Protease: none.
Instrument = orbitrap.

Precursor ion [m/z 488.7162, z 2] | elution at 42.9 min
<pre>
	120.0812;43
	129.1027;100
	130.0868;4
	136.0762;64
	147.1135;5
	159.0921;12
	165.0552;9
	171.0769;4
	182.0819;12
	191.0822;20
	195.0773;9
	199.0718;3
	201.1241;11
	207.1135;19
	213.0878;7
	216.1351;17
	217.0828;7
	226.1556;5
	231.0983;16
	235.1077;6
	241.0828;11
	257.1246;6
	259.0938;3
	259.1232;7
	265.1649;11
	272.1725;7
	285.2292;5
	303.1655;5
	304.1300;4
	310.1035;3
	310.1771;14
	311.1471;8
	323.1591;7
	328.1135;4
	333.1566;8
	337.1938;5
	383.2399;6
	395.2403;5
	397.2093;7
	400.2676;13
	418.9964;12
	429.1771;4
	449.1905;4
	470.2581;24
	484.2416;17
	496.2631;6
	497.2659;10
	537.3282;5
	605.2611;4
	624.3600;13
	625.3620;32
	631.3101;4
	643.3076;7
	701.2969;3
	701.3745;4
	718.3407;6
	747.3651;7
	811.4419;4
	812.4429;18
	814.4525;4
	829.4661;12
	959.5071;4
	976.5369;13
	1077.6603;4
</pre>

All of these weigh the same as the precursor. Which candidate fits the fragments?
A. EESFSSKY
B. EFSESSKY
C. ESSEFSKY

Answer A: EESFSSKY.

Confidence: high
Ion assignments:
| m/z | ion |
|---|---|
| 120.08 | F immonium |
| 136.08 | Y immonium |
| 182.08 | y1+ |
| 231.10 | a2+ |
| 241.08 | b2-H2O+ |
| 259.09 | b2+ |
| 303.17 | int. SSK |
| 310.18 | y2+ |
| 328.11 | b3-H2O+ |
| 397.21 | y3+ |
| 484.24 | y4+ |
| 631.31 | y5+ |
| 718.34 | y6+ |